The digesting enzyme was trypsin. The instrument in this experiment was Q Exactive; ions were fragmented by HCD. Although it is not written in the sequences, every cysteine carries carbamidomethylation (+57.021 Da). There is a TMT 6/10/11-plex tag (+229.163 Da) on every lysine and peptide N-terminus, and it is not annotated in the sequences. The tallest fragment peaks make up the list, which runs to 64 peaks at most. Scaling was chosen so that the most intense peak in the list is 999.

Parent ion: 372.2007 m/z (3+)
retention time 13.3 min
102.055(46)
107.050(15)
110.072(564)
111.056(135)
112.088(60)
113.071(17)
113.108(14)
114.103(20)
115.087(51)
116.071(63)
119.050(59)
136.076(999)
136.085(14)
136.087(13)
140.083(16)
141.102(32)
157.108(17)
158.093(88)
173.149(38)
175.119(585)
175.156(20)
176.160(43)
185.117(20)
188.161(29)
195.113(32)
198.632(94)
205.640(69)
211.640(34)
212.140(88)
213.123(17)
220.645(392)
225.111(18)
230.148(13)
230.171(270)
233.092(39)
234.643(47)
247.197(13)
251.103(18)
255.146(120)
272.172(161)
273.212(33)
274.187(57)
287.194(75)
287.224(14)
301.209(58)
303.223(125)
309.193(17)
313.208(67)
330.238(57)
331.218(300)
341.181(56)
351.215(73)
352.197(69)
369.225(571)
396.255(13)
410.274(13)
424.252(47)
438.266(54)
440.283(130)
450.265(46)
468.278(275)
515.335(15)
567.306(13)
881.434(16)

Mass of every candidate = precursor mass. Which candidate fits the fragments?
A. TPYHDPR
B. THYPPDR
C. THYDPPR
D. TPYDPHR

The answer is THYDPPR, option C.

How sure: 95%
Marked peaks: 110.07 imm(H), 112.09 imm(R-NH3), 136.08 imm(Y), 157.11 y1-H2O, 158.09 y1-NH3, 175.12 y1, 185.12 y3^2, 195.11 internal PP, 230.17 intact tag, 234.64 b2^2, 255.15 y2-NH3, 272.17 y2, 303.22 a1, 331.22 b1, 351.22 y3-H2O, 352.20 y3-NH3, 369.23 y3, 440.28 a2, 450.27 b2-H2O, 468.28 b2